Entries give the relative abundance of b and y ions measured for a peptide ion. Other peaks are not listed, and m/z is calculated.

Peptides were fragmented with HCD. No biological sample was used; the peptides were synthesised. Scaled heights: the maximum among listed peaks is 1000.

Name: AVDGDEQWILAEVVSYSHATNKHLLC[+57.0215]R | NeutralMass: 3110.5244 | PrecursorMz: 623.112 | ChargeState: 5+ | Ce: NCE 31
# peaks
793.90; 1000 = y(13)²⁺,
843.43; 867 = y(14)²⁺,
171.11; 444 = b(2),
662.34; 385 = y(17)³⁺,
892.96; 363 = y(15)²⁺,
314.18; 326 = y(7)³⁺,
993.00; 306 = y(17)²⁺,
901.37; 305 = b(8),
750.38; 301 = y(12)²⁺,
957.49; 277 = y(16)²⁺,
562.62; 268 = y(14)³⁺,
700.03; 251 = y(18)³⁺,
715.29; 243 = b(7),
638.66; 239 = y(16)³⁺,
595.65; 237 = y(15)³⁺,
668.85; 214 = y(11)²⁺,
529.60; 208 = y(13)³⁺,
698.38; 191 = y(5),
349.69; 178 = y(5)²⁺,
1049.55; 178 = y(18)²⁺,
625.33; 166 = y(10)²⁺,
561.32; 160 = y(4),
448.23; 132 = y(3),
175.12; 127 = y(1),
1014.45; 104 = b(9),
1041.56; 91 = y(8),
458.19; 90 = b(5),
286.14; 86 = b(3),
885.46; 70 = y(22)³⁺,
1112.60; 66 = y(9),
556.80; 61 = y(9)²⁺,
521.28; 60 = y(8)²⁺,
737.73; 50 = y(19)³⁺,
587.23; 43 = b(6),
335.15; 43 = y(2),
826.47; 40 = y(6),
1249.66; 30 = y(10),
500.59; 30 = y(12)³⁺,
343.16; 26 = b(4),
417.22; 23 = y(10)³⁺

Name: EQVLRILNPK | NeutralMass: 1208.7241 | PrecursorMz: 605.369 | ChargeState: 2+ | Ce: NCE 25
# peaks
966.57; 1000 = b(8),
244.17; 752 = y(2),
852.53; 262 = b(7),
540.85; 238 = y(9)²⁺,
358.21; 144 = y(3),
952.63; 122 = y(8),
258.11; 92 = b(2),
853.56; 89 = y(7),
147.11; 65 = y(1),
740.48; 57 = y(6),
471.29; 54 = y(4),
584.38; 32 = y(5),
357.18; 27 = b(3),
626.36; 26 = b(5),
739.45; 25 = b(6),
483.79; 24 = b(8)²⁺,
532.32; 21 = b(9)²⁺

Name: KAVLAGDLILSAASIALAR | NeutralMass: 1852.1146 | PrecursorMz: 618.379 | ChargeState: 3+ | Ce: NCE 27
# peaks
881.55; 1000 = b(9),
701.43; 878 = y(7),
859.50; 843 = y(9),
630.39; 833 = y(6),
768.46; 672 = b(8),
430.28; 613 = y(4),
772.47; 440 = y(8),
543.36; 344 = y(5),
972.58; 305 = y(10),
359.24; 228 = y(3),
994.63; 217 = b(10),
612.37; 189 = b(13)²⁺,
441.28; 144 = b(9)²⁺,
541.33; 144 = b(11)²⁺,
655.38; 142 = b(7),
497.82; 125 = b(10)²⁺,
246.16; 112 = y(2),
655.89; 77 = b(14)²⁺,
175.12; 72 = y(1),
576.85; 63 = b(12)²⁺,
384.73; 61 = b(8)²⁺,
486.80; 55 = y(10)²⁺,
1081.66; 54 = b(11),
412.29; 40 = b(4),
483.33; 40 = b(5),
1152.70; 34 = b(12),
299.21; 26 = b(3),
1310.77; 25 = b(14),
747.95; 23 = b(16)²⁺,
351.22; 19 = y(7)²⁺,
200.14; 15 = b(2),
712.43; 13 = b(15)²⁺,
315.70; 12 = y(6)²⁺

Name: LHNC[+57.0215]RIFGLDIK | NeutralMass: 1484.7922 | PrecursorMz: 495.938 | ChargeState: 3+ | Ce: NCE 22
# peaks
613.81; 1000 = b(10)²⁺,
260.20; 459 = y(2),
618.33; 285 = y(10)²⁺,
251.15; 120 = b(2),
147.11; 46 = y(1),
686.86; 40 = y(11)²⁺,
670.35; 33 = b(11)²⁺,
471.24; 33 = b(7)²⁺,
556.30; 21 = b(9)²⁺,
561.31; 16 = y(9)²⁺,
397.71; 12 = b(6)²⁺,
499.75; 10 = b(8)²⁺,
692.40; 8 = y(6),
341.17; 8 = b(5)²⁺,
545.33; 8 = y(5),
794.41; 6 = b(6),
1226.61; 4 = b(10),
805.48; 3 = y(7)

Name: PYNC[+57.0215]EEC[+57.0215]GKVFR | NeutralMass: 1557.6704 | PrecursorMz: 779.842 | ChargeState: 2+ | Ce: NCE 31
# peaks
1298.56; 1000 = y(10),
649.78; 823 = y(10)²⁺,
731.32; 716 = y(11)²⁺,
1184.52; 621 = y(9),
766.40; 517 = y(6),
895.45; 513 = y(7),
1024.49; 478 = y(8),
261.12; 450 = b(2),
375.17; 432 = b(3),
322.19; 343 = y(2),
421.26; 307 = y(3),
175.12; 271 = y(1),
1461.62; 266 = y(11),
606.37; 256 = y(5),
592.76; 221 = y(9)²⁺,
535.20; 116 = b(4),
664.24; 100 = b(5),
1138.43; 97 = b(9),
793.28; 93 = b(6),
549.35; 71 = y(4),
1384.57; 58 = b(11),
1237.50; 57 = b(10),
953.31; 38 = b(7),
512.75; 22 = y(8)²⁺,
448.23; 11 = y(7)²⁺

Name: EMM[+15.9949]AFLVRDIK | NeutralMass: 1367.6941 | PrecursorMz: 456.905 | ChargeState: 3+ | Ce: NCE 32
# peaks
260.20; 1000 = y(2),
147.11; 508 = y(1),
743.48; 293 = y(6),
481.30; 259 = y(8)²⁺,
630.39; 233 = y(5),
554.81; 178 = y(9)²⁺,
445.78; 168 = y(7)²⁺,
890.55; 148 = y(7),
372.24; 141 = y(6)²⁺,
531.32; 74 = y(4),
961.58; 70 = y(8),
315.70; 30 = y(5)²⁺,
261.09; 24 = b(2),
375.22; 12 = y(3)

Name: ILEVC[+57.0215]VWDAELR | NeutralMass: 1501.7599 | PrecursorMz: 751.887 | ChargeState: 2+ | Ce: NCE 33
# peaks
1048.49; 1000 = y(8),
789.39; 778 = y(6),
227.18; 724 = b(2),
1276.60; 579 = y(10),
1147.56; 556 = y(9),
356.22; 518 = b(3),
888.46; 467 = y(7),
488.28; 344 = y(4),
603.31; 266 = y(5),
288.20; 197 = y(2),
175.12; 122 = y(1),
1389.68; 72 = y(11),
455.29; 65 = b(4),
417.25; 50 = y(3),
524.75; 39 = y(8)²⁺,
615.32; 36 = b(5),
574.28; 20 = y(9)²⁺,
714.39; 9 = b(6),
695.35; 7 = y(11)²⁺

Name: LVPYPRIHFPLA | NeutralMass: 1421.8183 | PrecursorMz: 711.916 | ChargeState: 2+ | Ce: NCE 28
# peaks
605.84; 1000 = y(10)²⁺,
1210.67; 270 = y(10),
300.19; 253 = y(3),
1123.64; 125 = b(9),
950.56; 123 = y(8),
213.16; 90 = b(2),
667.39; 58 = b(11)²⁺,
447.26; 49 = y(4),
655.37; 44 = y(11)²⁺,
976.57; 34 = b(8),
475.78; 30 = y(8)²⁺,
1113.62; 22 = y(9),
610.85; 17 = b(10)²⁺